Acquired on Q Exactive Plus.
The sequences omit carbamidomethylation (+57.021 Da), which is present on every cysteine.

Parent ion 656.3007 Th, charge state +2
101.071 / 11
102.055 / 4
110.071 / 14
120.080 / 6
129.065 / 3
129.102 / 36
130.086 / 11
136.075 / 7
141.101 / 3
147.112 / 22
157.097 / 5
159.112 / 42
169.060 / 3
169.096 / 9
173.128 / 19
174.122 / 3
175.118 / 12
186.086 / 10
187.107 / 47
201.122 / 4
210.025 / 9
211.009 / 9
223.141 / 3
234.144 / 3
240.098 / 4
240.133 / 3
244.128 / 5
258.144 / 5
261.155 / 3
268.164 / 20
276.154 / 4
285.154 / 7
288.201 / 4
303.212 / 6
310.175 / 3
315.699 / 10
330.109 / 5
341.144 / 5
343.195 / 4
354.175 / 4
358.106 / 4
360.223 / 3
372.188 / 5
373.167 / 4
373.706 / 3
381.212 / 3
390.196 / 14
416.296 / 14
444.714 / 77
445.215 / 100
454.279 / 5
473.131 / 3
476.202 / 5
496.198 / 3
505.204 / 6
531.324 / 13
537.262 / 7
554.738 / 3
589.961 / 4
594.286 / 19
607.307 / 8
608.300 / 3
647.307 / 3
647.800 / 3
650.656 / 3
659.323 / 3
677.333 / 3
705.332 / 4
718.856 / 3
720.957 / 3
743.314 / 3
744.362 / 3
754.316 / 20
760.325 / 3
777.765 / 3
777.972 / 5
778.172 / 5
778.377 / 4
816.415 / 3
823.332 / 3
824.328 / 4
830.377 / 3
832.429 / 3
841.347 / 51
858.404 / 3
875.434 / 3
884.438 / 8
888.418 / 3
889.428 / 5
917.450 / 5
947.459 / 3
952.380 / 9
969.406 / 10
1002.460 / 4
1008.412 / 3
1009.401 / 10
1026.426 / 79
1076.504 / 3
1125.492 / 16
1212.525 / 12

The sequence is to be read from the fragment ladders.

The precursor is at m/z 656.3007, its charge is 2+, and its neutral mass is 1310.587 Da.

Starting from water plus a proton (19.018), the y series reads from the C-terminus:
y1 147.112: +128.094 = K
y2 276.154: +129.042 = E
y3 390.196: +114.042 = N
y4 537.262: +147.066 = F
y5 594.286: +57.024 = G
y6 754.316: +160.030 = C(+57.02)
y7 841.347: +87.031 = S
y8 969.406: +128.059 = Q
y9 1026.426: +57.020 = G
y10 1125.492: +99.066 = V
y11 1212.525: +87.033 = S
MH+ minus the last y ion: 99.07 = V

The b ions, taken from the N-terminus, build up from a proton (1.007):
b2 187.107: +186.100 = a gap that could be S + V
b ion 343.195: +156.088 = a gap that could be R, or G + V

The peptide assignment is VSVGQSCGFNEK, for which the calculated mass is 1310.593 Da.

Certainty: secure
Marked peaks:
  101.071 imm Q
  102.055 imm E
  120.080 imm F
  129.102 y1-H2O+
  130.086 y1-NH3+
  147.112 y1+
  157.097 int. VG
  159.112 a2+
  169.096 b2-H2O+
  186.086 int. GQ
  187.107 b2+
  244.128 int. SVG
  258.144 y2-H2O+
  268.164 b3-H2O+
  276.154 y2+
  285.154 int. VGQ
  343.195 b4+
  372.188 y3-H2O+
  373.167 y3-NH3+
  390.196 y3+
  476.202 y8-H2O++
  505.204 y9-NH3++
  537.262 y4+
  554.738 y10-NH3++
  594.286 y5+
  754.316 y6+
  823.332 y7-H2O+
  824.328 y7-NH3+
  841.347 y7+
  952.380 y8-NH3+
  969.406 y8+
  1008.412 y9-H2O+
  1009.401 y9-NH3+
  1026.426 y9+
  1125.492 y10+
  1212.525 y11+